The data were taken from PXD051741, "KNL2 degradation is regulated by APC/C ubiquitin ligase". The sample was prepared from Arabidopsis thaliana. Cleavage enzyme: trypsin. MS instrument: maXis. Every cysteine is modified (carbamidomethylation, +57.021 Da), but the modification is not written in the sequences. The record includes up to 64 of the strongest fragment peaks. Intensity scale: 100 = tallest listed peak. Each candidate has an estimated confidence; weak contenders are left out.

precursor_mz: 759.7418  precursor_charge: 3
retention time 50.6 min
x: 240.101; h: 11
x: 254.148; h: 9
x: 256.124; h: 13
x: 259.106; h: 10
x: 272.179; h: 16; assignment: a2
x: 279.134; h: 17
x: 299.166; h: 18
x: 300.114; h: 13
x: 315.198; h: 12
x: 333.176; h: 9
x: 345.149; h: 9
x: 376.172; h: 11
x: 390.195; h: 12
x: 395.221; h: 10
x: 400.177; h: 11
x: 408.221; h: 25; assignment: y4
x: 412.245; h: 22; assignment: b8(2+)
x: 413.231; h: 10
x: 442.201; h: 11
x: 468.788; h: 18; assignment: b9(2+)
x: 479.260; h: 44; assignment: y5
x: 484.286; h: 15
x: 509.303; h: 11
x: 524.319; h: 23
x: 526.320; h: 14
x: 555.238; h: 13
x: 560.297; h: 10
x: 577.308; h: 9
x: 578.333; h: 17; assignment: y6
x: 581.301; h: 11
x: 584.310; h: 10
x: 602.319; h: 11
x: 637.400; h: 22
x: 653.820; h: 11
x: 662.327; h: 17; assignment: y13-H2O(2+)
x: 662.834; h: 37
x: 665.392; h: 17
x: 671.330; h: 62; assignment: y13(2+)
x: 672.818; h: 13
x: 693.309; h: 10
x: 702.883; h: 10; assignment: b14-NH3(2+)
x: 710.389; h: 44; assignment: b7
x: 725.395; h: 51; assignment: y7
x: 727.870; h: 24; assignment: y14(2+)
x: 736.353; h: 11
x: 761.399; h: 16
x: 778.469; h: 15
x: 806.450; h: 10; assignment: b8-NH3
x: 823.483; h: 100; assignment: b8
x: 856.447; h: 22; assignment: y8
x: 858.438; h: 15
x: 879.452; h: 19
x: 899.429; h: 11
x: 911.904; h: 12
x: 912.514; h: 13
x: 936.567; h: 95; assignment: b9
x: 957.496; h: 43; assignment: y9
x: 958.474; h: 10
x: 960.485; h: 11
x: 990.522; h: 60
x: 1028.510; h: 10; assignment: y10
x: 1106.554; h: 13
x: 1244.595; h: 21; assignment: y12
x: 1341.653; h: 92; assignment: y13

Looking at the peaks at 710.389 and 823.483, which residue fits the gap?
The match is leucine or isoleucine (L/I): gap 113.094, residue mass 113.084.

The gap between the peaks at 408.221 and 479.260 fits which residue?
That is a gap of 71.039, so it matches alanine (A) (residue mass 71.037).

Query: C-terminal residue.
That is lysine (K).

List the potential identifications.
1. WLKPGGAILPDTATMFVAGFGK (near certain)

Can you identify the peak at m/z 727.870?
That's y14(2+) at m/z 727.870, in other words the last 14 residues (LPDTATMFVAGFGK), charge 2+.